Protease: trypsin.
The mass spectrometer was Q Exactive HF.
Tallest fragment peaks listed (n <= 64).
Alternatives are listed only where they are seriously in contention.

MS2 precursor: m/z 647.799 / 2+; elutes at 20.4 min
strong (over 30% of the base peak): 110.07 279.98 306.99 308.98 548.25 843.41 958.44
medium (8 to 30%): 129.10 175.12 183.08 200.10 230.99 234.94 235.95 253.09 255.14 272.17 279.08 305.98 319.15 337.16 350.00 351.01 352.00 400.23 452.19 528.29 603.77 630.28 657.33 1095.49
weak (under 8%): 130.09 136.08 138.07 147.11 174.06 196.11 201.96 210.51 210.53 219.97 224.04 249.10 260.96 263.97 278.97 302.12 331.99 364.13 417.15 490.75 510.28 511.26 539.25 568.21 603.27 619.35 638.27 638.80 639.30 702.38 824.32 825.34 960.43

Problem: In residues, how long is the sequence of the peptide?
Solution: A total of 11 residues.

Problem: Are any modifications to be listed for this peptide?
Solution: No, none.

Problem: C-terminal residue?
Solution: Arginine, written R.

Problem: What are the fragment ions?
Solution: y8 (958.44); y9(2+) (548.25); imm(H) (110.07); y7 (843.41); y9 (1095.49); internal-HD (253.09); y5 (528.29); y6 (657.33); y4 (400.23); y2 (272.17); b3 (337.16); b2-NH3 (183.08); y2-NH3 (255.14); y1 (175.12); b4 (452.19); b3-H2O (319.15); b2 (200.10); y10-NH3(2+) (603.77); y10-H2O(2+) (603.27); y9-H2O(2+) (539.25); p-H2O(2+)+i (639.30); b5 (638.27); p-H2O(2+) (638.80); y5-NH3 (511.26); internal-HDWE (568.21)

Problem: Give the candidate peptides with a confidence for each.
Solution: AQHDWEQGAPR
Match confidence: 99%
Runners-up: none in contention

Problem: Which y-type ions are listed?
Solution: y1, y2, y4, y5, y6, y7, y8 and y9.

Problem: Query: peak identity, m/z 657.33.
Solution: At m/z 657.33 the ion is y6, which denotes the last 6 residues (EQGAPR), charge 1+.